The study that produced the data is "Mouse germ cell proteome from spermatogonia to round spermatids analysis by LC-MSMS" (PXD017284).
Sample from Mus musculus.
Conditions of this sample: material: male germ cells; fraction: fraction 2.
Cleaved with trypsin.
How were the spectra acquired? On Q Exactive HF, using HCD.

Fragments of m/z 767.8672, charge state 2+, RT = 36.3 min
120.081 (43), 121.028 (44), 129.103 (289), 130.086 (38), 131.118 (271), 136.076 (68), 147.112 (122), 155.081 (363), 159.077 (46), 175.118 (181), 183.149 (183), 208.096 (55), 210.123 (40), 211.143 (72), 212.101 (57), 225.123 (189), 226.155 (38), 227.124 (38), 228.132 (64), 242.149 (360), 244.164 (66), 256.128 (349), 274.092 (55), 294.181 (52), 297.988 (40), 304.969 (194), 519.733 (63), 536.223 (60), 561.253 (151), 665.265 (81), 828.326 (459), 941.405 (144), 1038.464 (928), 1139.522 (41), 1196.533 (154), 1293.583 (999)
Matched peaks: y1 +R (175.118); y4 +C(cam)NS (536.223); y5 +E (665.265); y6 +Y (828.326); y7 +I (941.405); y8 +P (1038.464); y8(2+) (519.733); y9 +T (1139.522); y10 +G (1196.533); y11 +P (1293.583); b2 +IQ (242.149); y9-H2O(2+) (561.253); b2-NH3 (225.123); int. PG (155.081); int. GT (159.077); int. PI-CO (183.149); int. PI (211.143); int. PGT (256.128); Imm-Y (136.076)
Putative IDs:
* IQPGTPIYEC(cam)NSR (confidence 99%)
Modifications: carbamidomethylation on C10
Elemental formula: C65H103N19O22S
Monoisotopic mass: 1533.7246 Da
Precursor error: -3.1 ppm
Explained intensity: 76%
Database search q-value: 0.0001
Protein: Histone-lysine N-methyltransferase SUV39H2 (Suv39h2, Q9EQQ0)
Organism: Mus musculus
Neutral mass: 1533.720 Da
Order not fixed by the main ion series: I1-Q2, C10-S12